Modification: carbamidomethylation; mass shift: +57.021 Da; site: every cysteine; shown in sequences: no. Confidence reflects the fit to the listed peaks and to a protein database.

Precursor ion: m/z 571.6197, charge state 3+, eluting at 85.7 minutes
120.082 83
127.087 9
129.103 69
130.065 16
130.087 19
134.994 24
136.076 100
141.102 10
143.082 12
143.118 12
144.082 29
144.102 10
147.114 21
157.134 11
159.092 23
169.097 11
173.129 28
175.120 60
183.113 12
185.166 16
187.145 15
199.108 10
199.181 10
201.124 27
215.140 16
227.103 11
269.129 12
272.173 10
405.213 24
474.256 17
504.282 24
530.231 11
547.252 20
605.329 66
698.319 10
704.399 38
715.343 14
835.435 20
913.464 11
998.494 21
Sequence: FGLDNPAYMVTVTER
Match probability: 99%
PTMs: none
Precursor mass error: +7.8 ppm
Explained intensity: 59%
Backbone bonds with an ion: 8 of 14
Neutral mass: 1711.837 Da
Residues the ladder does not order: F1-N5, P6-A7, T13-E14
Labelled peaks:
120.082 83 Imm-F
127.087 9 ?
129.103 69 ?
130.065 16 ?
130.087 19 ?
134.994 24 ?
136.076 100 Imm-Y
141.102 10 internal-PA-CO
143.082 12 ?
143.118 12 ?
144.082 29 ?
144.102 10 ?
147.114 21 ?
157.134 11 ?
159.092 23 ?
169.097 11 internal-PA
173.129 28 internal-VT-CO
175.120 60 y1
183.113 12 internal-VT-H2O
185.166 16 ?
187.145 15 ?
199.108 10 ?
199.181 10 ?
201.124 27 internal-VT
215.140 16 ?
227.103 11 ?
269.129 12 ?
272.173 10 ?
405.213 24 y3
474.256 17 ?
504.282 24 y4
530.231 11 b5-NH3
547.252 20 b5
605.329 66 y5
698.319 10 ?
704.399 38 y6
715.343 14 b7
835.435 20 y7
913.464 11 ?
998.494 21 y8

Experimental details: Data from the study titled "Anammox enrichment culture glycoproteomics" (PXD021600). The study covers Candidatus Kuenenia stuttgartensis and Candidatus Brocadia sapporoensis. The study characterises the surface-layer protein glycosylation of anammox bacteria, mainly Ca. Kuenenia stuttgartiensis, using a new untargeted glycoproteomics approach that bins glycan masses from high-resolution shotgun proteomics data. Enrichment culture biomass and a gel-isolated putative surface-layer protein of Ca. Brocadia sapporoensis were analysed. Sample conditions: material: enrichment culture biomass. For digestion, trypsin was used. Mass spectrometer: Q Exactive. Fragmentation method: HCD.